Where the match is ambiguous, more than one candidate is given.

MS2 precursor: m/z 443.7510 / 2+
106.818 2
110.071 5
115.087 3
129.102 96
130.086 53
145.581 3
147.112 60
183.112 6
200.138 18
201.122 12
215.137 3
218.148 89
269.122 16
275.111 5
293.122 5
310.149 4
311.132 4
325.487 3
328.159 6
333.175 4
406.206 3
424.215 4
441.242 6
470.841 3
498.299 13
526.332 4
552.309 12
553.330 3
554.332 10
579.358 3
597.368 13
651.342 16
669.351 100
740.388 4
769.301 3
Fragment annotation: y1-H2O (129.102), y1-NH3 (130.086), y1 (147.112), y2-H2O (200.138), y2-NH3 (201.122), y2 (218.148), b2-H2O (310.149), b2-NH3 (311.132), b2 (328.159), y3 (333.175), b3-NH3 (424.215), b3 (441.242), internal RLID (498.299), a4 (526.332), b4 (554.332), b5-H2O (651.342), b5 (669.351), b6 (740.388)
Hits:
* [Acetyl]-ERLIDAK: fairly confident, 85%
* anything else: doubtful, 15%
Molecular formula: C38H67N11O13; Precursor error: -5.1 ppm; Bonds covered: 5 of 6; From protein: Basic helix-loop-helix ARNT-like protein 1 (BMAL1, O00327)

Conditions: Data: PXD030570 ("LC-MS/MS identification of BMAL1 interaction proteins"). Organism(s): Homo sapiens. Protein digestion was performed with trypsin. Tandem mass spectra were obtained on Q Exactive by means of HCD fragmentation.